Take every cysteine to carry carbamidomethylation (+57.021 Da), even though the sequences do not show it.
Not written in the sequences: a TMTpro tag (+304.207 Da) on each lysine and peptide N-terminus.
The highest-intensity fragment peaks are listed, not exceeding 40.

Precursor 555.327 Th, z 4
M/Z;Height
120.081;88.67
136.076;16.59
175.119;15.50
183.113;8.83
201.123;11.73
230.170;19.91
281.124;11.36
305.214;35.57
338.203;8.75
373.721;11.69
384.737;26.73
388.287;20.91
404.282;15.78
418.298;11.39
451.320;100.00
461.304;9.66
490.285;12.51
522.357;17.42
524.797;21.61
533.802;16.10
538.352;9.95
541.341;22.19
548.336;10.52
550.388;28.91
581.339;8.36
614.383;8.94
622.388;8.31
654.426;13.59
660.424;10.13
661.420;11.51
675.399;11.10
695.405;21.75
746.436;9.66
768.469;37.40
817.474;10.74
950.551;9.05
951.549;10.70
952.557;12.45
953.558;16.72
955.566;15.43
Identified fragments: y1 at 451.320, y2 at 550.388, b1 at 404.282, b2 at 541.341, b3 at 654.426, b4 at 768.469, b4++ at 384.737, b6++ at 490.285, b7++ at 533.802, y3-NH3 at 661.420, b7-H2O++ at 524.797, b8-H2O++ at 581.339, internal SL-H2O at 183.113, internal SL at 201.123, imm F at 120.081, cleaved tag at 305.214
Best hit: VHINPNSLFDVQVK
Conf.: 0.99
Mods: only the fixed ones
Elemental formula: C89[13C]14H166N22[15N]4O27
Calculated monoisotopic mass: 2217.2767 Da
Intensity explained: 60%
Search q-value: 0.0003

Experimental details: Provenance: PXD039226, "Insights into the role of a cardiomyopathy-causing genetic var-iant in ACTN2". The sample was obtained from Mus musculus. E15.5 ventricular samples prepared and TMTpro 16-plex labelled with the EasyPep mini MS sample prep kit; LC-MS/MS on a Q Exactive HF; Proteome Discoverer 2.2 search against UniProt at 5% FDR. Experimental condition: strain: C57BL/6J; material: embryonic heart ventricle; time: embryonic day 15.5; multiplexed genotypes: wild type and homozygous Actn2 p.Met228Thr (6 each). Digestion enzyme: trypsin. The instrument was Q Exactive HF.